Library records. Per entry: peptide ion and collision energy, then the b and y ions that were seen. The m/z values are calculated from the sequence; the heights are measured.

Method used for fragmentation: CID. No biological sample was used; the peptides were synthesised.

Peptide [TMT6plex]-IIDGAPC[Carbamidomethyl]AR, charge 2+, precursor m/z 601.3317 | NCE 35
m/z 175.119 (1) <y1>,
m/z 316.153 (1) <y6^2>,
m/z 343.254 (18) <b1>,
m/z 456.338 (9) <b2>,
m/z 503.239 (7) <y4>,
m/z 571.365 (95) <b3>,
m/z 574.277 (2) <y5>,
m/z 628.387 (3) <b4>,
m/z 631.298 (100) <y6>,
m/z 699.424 (26) <b5>,
m/z 746.325 (12) <y7>,
m/z 859.409 (26) <y8>,
m/z 956.507 (3) <b7>,
m/z 1027.544 (5) <b8>

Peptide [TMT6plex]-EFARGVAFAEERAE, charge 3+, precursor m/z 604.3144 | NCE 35
m/z 219.098 (2) <y2>,
m/z 352.664 (2) <y6^2>,
m/z 359.213 (7) <b1>,
m/z 367.213 (16) <b4^2>,
m/z 375.199 (18) <y3>,
m/z 395.724 (3) <b5^2>,
m/z 426.198 (2) <y7^2>,
m/z 445.258 (4) <b6^2>,
m/z 480.777 (8) <b7^2>,
m/z 504.241 (20) <y4>,
m/z 506.281 (9) <b2>,
m/z 511.251 (2) <y9^2>,
m/z 539.762 (3) <y10^2>,
m/z 554.311 (16) <b8^2>,
m/z 577.318 (13) <b3>,
m/z 589.830 (29) <b9^2>,
m/z 617.812 (2) <y11^2>,
m/z 633.284 (10) <y5>,
m/z 654.351 (42) <b10^2>,
m/z 704.321 (34) <y6>,
m/z 718.872 (100) <b11^2>,
m/z 726.865 (23) <y13^2>,
m/z 733.419 (5) <b4>,
m/z 790.441 (3) <b5>,
m/z 796.923 (3) <b12^2>,
m/z 832.441 (1) <b13^2>,
m/z 851.389 (17) <y7>,
m/z 889.509 (1) <b6>,
m/z 922.427 (12) <y8>,
m/z 960.546 (2) <b7>,
m/z 1021.495 (2) <y9>,
m/z 1078.516 (11) <y10>,
m/z 1178.652 (1) <b9>

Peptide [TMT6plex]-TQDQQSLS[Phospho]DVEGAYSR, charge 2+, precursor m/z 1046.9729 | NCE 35
m/z 425.214 (10) <y3>,
m/z 459.276 (7) <b2>,
m/z 496.251 (2) <y4>,
m/z 532.208 (2) <y9^2>,
m/z 553.273 (41) <y5>,
m/z 574.303 (100) <b3>,
m/z 588.750 (3) <y10^2>,
m/z 632.266 (2) <y11^2>,
m/z 682.315 (23) <y6>,
m/z 696.296 (3) <y12^2>,
m/z 702.362 (12) <b4>,
m/z 760.325 (2) <y13^2>,
m/z 781.384 (90) <y7>,
m/z 817.838 (9) <y14^2>,
m/z 830.421 (36) <b5>,
m/z 896.411 (45) <y8>,
m/z 917.453 (16) <b6>,
m/z 1030.537 (28) <b7>,
m/z 1063.409 (10) <y9>,
m/z 1176.493 (2) <y10>,
m/z 1197.535 (5) <b8>,
m/z 1263.525 (19) <y11>,
m/z 1312.562 (14) <b9>,
m/z 1391.584 (2) <y12>,
m/z 1411.630 (9) <b10>,
m/z 1519.642 (1) <y13>,
m/z 1540.673 (11) <b11>,
m/z 1597.694 (2) <b12>,
m/z 1634.669 (2) <y14>,
m/z 1668.732 (7) <b13>,
m/z 1831.795 (5) <b14>,
m/z 1918.827 (4) <b15>

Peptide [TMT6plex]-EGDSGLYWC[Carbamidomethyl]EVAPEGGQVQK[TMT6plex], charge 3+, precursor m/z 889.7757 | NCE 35
m/z 359.213 (6) <b1>,
m/z 376.276 (42) <y1>,
m/z 416.234 (3) <b2>,
m/z 487.777 (10) <y7^2>,
m/z 504.334 (23) <y2>,
m/z 531.261 (6) <b3>,
m/z 536.303 (45) <y8^2>,
m/z 571.822 (23) <y9^2>,
m/z 603.403 (16) <y3>,
m/z 618.293 (10) <b4>,
m/z 621.356 (13) <y10^2>,
m/z 675.315 (13) <b5>,
m/z 685.878 (6) <y11^2>,
m/z 731.461 (16) <y4>,
m/z 765.893 (6) <y12^2>,
m/z 788.483 (26) <y5>,
m/z 845.504 (32) <y6>,
m/z 858.932 (100) <y13^2>,
m/z 940.464 (10) <y14^2>,
m/z 951.462 (19) <b7>,
m/z 974.547 (6) <y7>,
m/z 997.006 (3) <y15^2>,
m/z 1069.033 (6) <y17^2>,
m/z 1071.600 (61) <y8>,
m/z 1126.546 (3) <y18^2>,
m/z 1137.541 (16) <b8>,
m/z 1142.637 (19) <y9>,
m/z 1155.057 (6) <y19^2>,
m/z 1241.705 (3) <y10>,
m/z 1297.572 (3) <b9>,
m/z 1426.615 (3) <b10>,
m/z 1525.683 (6) <b11>,
m/z 1596.720 (16) <b12>